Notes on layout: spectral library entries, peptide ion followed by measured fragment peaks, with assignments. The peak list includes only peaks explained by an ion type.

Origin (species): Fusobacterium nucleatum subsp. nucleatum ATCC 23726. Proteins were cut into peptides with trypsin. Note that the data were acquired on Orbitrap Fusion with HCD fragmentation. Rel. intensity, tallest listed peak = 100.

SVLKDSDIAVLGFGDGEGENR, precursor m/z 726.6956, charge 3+
-----
159.113/9.6 a2
171.113/9.4 internal AV
175.119/23.1 y1
187.107/9.5 b2
289.163/19.0 y2
465.251/15.5 b9^2
475.226/29.8 y4
543.307/9.6 b5
562.317/20.2 b11-H2O^2
661.291/76.0 y6
745.377/33.6 b7
776.323/28.6 y7
833.339/100.0 y8
858.454/34.4 b8
911.472/9.3 b9-H2O
929.493/71.6 b9
980.415/38.8 y9
1028.558/36.1 b10
1037.426/97.7 y10
1150.517/25.6 y11
-----
ID confidence: firm, 99%